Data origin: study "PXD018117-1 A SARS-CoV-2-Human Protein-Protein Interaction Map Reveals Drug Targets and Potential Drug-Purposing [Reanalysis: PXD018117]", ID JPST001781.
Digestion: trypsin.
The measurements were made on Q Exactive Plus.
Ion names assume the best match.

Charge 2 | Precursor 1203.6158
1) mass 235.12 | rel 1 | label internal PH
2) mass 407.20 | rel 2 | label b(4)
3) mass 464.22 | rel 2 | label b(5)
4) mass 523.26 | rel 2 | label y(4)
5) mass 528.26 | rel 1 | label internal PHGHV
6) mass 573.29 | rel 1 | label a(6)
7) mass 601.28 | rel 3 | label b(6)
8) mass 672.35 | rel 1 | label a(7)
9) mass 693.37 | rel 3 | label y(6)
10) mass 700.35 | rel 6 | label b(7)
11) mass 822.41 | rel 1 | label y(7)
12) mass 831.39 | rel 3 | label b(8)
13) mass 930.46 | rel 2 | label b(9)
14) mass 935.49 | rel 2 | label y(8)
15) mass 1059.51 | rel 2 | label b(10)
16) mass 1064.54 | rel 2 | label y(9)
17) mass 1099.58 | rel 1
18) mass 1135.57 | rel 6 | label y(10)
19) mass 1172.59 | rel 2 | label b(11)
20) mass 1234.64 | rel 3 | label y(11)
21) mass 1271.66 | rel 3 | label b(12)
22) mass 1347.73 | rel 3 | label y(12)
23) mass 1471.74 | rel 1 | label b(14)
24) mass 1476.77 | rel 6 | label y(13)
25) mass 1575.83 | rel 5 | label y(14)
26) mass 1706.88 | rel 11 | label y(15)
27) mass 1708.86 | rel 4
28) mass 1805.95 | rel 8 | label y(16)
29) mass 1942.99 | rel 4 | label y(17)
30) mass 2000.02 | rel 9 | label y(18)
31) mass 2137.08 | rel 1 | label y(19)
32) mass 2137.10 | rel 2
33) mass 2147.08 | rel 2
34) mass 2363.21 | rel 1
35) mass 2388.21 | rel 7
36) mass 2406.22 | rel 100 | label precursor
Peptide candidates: {"TAPHGHVMVELVAELEGIQYGR": 0.99}
Theoretical neutral mass: 2405.2162 Da
Error: +0.4 ppm
Matched intensity: 92%
Bonds covered: 15 of 21
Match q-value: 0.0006